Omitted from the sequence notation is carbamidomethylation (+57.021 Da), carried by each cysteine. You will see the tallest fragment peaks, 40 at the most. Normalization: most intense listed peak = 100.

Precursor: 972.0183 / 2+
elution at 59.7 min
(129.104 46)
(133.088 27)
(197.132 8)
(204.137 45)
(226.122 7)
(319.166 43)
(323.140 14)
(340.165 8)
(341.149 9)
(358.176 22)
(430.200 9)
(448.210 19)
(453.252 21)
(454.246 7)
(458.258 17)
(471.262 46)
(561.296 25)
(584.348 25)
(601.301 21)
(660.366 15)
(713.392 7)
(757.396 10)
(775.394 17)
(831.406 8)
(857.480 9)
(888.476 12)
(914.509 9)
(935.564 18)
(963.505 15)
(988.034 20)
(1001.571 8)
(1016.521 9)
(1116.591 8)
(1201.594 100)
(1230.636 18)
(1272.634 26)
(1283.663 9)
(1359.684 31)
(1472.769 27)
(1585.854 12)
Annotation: 204.137 = y2 +GK | 319.166 = y3 +N[+0.9840] | 448.210 = y4 +E | 561.296 = y5 +L | 660.366 = y6 +V | 775.394 = y7 +D | 888.476 = y8 +I | 1001.571 = y9 +I | 1116.591 = y10 +D | 1230.636 = y11 +N | 1359.684 = y12 +E | 1472.769 = y13 +I | 1585.854 = y14 +L | 857.480 = y15(2+) +K | 914.509 = y16(2+) +N | 358.176 = b3 +DNK | 471.262 = b4 +L | 584.348 = b5 +I | 713.392 = b6 +E | 1283.663 = b11 | 129.104 = y1-H2O | 430.200 = y4-H2O | 340.165 = b3-H2O | 341.149 = b3-NH3 | 453.252 = b4-H2O | 963.505 = prec-NH3(2+)
Potential peptides:
1. DNKLIENDIIDVLEN[+0.9840]GK, 0.99
PTMs: deamidation on N15 | Formula: C83H139N21O32 | Theoretical neutral mass: 1941.9895 Da | Precursor error: +16.7 ppm | Share of listed intensity explained: 64% | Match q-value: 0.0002 | Source protein: ATP-dependent 6-phosphofructokinase (pfkA, A0A2R8A0G9) | Neutral mass: 1942.022 Da | Residues whose order the peaks leave open: G16-K17

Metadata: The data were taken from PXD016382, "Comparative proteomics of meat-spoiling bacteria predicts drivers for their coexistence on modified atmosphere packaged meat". Experimental condition: material: bacterial cells; medium: meat simulation medium; time: exponential growth phase. Proteolytic enzyme: trypsin. Instrument and fragmentation method: Q Exactive HF-X, HCD.